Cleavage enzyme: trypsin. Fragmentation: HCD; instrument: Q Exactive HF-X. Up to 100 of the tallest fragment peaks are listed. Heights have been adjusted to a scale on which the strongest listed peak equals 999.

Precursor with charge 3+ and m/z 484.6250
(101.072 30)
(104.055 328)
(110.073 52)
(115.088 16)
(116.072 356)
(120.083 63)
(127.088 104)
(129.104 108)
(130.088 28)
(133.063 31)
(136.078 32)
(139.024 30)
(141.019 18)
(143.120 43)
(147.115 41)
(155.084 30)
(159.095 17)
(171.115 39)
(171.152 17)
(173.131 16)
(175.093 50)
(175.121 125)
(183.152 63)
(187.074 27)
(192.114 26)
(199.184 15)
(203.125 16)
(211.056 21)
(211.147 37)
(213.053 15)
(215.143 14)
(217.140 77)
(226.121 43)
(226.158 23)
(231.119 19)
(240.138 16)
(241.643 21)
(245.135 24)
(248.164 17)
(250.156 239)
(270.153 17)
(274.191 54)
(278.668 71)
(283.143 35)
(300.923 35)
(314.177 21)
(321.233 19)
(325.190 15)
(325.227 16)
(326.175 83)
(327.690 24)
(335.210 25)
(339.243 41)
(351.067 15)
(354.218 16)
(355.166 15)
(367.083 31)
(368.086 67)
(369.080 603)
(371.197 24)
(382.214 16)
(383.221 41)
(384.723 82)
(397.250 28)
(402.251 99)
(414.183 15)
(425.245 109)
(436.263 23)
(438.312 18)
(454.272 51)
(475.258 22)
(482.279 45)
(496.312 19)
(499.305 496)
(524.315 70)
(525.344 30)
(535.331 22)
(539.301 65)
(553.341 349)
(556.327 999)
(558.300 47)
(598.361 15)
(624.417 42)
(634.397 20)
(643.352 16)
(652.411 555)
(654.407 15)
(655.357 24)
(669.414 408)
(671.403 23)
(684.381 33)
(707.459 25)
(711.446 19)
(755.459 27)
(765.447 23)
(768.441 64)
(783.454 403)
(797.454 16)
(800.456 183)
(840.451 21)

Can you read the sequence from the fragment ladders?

A precursor at m/z 484.6250 with charge 3+ means a neutral mass of 1450.853 Da.

y ions in order from the C-terminus, measured from water plus a proton (19.018):
y1 175.121: +156.103 = R
y2 274.191: +99.070 = V
y3 402.251: +128.060 = Q
y4 499.305: +97.054 = P
y5 556.327: +57.022 = G
y6 669.414: +113.087 = L/I
y7 800.456: +131.042 = M
Mass difference, last y ion to MH+: 651.40 = residues not identified by this step

b series | from N-terminus | start H+ (1.007):
b2 226.158: +225.151 = possibly K + P
b3 339.243: +113.085 = L/I
b4 454.272: +115.029 = D
b5 553.341: +99.069 = V
b6 652.411: +99.070 = V
b7 783.454: +131.043 = M

That gives (225.151 Da)LDVVMLGPQVR; these steps do not settle the rest. Mass does not tell L from I, so L stands for either.

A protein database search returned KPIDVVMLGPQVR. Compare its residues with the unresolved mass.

225.151 = KP (calculated 225.148)
The peptide's calculated mass is 1450.833 Da.

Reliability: high, 99%
Peak assignments:
m/z 101.072: Q immonium
m/z 104.055: M immonium
m/z 127.088: int GP-CO
m/z 143.120: int LG-CO
m/z 155.084: int GP
m/z 171.115: int LG
m/z 175.121: y(1)
m/z 183.152: int PI-CO
m/z 203.125: int VM-CO
m/z 211.147: int PI
m/z 217.140: int ML-CO
m/z 226.121: int PQ
m/z 226.158: b(2)
m/z 231.119: int VM
m/z 241.643: y(4)-NH3²⁺
m/z 245.135: int ML
m/z 250.156: y(4)²⁺
m/z 270.153: y(5)-NH3²⁺
m/z 274.191: y(2)
m/z 278.668: y(5)²⁺
m/z 283.143: int GPQ
m/z 314.177: int DVV
m/z 321.233: b(3)-H2O
m/z 325.190: int PQV
m/z 326.175: int PID
m/z 335.210: y(6)²⁺
m/z 339.243: b(3)
m/z 382.214: int GPQV
m/z 383.221: b(7)-H2O²⁺
m/z 402.251: y(3)
m/z 425.245: int PIDV
m/z 436.263: b(4)-H2O
m/z 454.272: b(4)
m/z 482.279: y(4)-NH3
m/z 499.305: y(4)
m/z 524.315: int PIDVV
m/z 525.344: a(5)
m/z 535.331: b(5)-H2O
m/z 539.301: y(5)-NH3
m/z 553.341: b(5)
m/z 556.327: y(5)
m/z 624.417: a(6)
m/z 634.397: b(6)-H2O
m/z 652.411: b(6)
m/z 655.357: int PIDVVM
m/z 669.414: y(6)
m/z 755.459: a(7)
m/z 765.447: b(7)-H2O
m/z 783.454: b(7)
m/z 800.456: y(7)